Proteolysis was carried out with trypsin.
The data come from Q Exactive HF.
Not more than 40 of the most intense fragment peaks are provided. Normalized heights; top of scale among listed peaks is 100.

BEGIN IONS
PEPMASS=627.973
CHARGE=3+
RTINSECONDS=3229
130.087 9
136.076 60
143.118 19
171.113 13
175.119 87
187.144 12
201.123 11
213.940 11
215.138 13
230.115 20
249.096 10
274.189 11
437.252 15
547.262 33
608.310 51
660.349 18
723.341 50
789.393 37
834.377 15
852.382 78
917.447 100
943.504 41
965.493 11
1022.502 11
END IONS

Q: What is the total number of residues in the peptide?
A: 16 residues in total.

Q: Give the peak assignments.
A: 175.119: y1 +R | 274.189: y2 +V | 437.252: y3 +Y | 608.310: y5 +GN | 723.341: y6 +D | 852.382: y7 +E | 1022.502: y9 +GL | 547.262: b4 | 660.349: b5 +I | 789.393: b6 +E | 917.447: b8 +AG | 834.377: y7-H2O | 143.118: internal GL-CO | 171.113: internal GL | 136.076: imm. Y

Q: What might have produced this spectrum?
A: NRFEIEAGLEDGNYVR (0.99)

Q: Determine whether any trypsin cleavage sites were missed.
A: 1, after R2.